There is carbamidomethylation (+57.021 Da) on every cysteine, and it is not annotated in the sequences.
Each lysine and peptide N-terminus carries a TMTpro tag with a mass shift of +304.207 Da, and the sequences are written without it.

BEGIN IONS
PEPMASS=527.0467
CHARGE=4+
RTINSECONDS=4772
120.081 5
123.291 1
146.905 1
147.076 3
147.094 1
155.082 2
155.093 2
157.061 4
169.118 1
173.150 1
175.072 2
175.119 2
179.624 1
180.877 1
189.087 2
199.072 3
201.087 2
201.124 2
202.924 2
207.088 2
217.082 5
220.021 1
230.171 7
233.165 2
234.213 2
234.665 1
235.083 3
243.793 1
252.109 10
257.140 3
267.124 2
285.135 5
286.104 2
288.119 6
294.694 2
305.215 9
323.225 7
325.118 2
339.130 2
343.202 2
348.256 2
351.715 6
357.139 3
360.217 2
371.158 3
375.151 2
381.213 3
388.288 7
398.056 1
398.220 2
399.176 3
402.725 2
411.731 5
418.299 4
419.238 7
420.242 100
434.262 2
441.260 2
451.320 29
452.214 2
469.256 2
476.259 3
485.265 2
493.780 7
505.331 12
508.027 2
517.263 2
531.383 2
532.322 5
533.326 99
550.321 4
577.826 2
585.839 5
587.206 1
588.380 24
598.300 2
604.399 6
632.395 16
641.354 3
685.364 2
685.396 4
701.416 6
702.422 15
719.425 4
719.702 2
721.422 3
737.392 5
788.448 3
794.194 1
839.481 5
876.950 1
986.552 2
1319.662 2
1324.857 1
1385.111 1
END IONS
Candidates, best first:
1. DLVSSEALFHNHK | 0.99
PTMs: only the fixed ones; Mass error: +0.7 ppm; Explained intensity: 79%; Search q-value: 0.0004; Neutral mass: 2104.158 Da; Residues the ladder does not order: S5-E6
What each peak is:
- y1, 451.320
- y2, 588.380
- y2^2+, 294.694
- y3, 702.422
- y3^2+, 351.715
- y4, 839.481
- y5, 986.552
- y5^2+, 493.780
- y6^2+, 550.321
- y7^2+, 585.839
- y10^2+, 737.392
- b1, 420.242
- b2, 533.326
- b3, 632.395
- b4, 719.425
- y3-17, 685.396
- y3-17^2+, 343.202
- y4-17^2+, 411.731
- y5-17^2+, 485.265
- y8-18^2+, 641.354
- y9-17^2+, 685.364
- b4-18, 701.416
- b5-18, 788.448
- a2, 505.331
- a3, 604.399
- int(SS-28), 147.076
- int(SS-18), 157.061
- int(SS), 175.072
- int(SE-28), 189.087
- int(SE-18), 199.072
- int(EA), 201.087
- int(SE), 217.082
- int(HN), 252.109
- int(FH-28), 257.140
- int(FH), 285.135
- int(SEA), 288.119
- int(SSEA), 375.151
- int(LFH), 398.220
- int(FHN), 399.176
- int(ALFH), 469.256
- imm F, 120.081
- whole tag, 305.215

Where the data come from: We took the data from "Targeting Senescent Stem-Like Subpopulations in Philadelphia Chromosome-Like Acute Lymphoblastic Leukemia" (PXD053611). The biological material was derived from Mus musculus. Sample conditions: run type: fraction series; material: leukemia cells from xenograft; health: CRLF2-rearranged Ph-like B-cell acute lymphoblastic leukemia; treatment: ruxolitinib in vivo; extract: TiO2 phosphopeptide enrichment; mixed channels: ruxolitinib 0, 3, 7, 28, 56 days in two xenograft models; fraction: 12. For digestion, trypsin was used. Instrument: Q Exactive HF; fragmentation: HCD.